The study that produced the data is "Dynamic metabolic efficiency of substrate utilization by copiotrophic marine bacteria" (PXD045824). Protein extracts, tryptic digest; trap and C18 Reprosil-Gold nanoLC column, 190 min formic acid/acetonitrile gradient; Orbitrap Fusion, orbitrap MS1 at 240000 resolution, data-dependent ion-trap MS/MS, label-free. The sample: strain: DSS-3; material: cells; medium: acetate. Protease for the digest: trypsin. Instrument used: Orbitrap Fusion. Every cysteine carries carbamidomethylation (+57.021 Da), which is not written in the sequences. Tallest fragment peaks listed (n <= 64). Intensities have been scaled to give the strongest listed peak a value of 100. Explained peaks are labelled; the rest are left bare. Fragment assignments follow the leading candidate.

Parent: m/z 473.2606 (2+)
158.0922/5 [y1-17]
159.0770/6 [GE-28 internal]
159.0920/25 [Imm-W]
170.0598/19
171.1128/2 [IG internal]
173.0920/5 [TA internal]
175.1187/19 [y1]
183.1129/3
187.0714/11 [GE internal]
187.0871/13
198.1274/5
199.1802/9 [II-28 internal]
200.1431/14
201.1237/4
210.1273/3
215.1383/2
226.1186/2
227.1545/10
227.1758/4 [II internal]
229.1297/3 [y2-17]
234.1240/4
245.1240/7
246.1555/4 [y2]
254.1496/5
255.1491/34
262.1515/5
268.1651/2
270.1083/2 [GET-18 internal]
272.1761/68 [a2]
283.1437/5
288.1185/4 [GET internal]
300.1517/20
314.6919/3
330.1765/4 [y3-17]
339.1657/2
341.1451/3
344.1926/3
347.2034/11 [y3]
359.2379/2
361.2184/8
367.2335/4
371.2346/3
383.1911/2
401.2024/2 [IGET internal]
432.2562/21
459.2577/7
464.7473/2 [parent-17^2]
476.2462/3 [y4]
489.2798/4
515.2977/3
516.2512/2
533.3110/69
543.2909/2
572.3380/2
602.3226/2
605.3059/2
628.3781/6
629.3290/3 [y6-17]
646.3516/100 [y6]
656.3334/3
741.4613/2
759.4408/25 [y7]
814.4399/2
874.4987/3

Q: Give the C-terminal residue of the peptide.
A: The residue is arginine (R).

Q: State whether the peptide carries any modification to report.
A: Modifications to report: none.

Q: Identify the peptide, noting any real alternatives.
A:
1. WIIGETAR: very high

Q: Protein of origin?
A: Valine--tRNA ligase (valS, Q5LP30, Ruegeria pomeroyi), residues 749 to 756.

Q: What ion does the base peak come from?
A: The ion at m/z 646.3516 is y6, corresponding to the last 6 residues (IGETAR), charge 1+.

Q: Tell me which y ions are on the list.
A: y1, y2, y3, y4, y6 and y7.

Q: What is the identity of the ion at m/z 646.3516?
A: The signal at m/z 646.3516 corresponds to y6, namely the last 6 residues (IGETAR), charge 1+.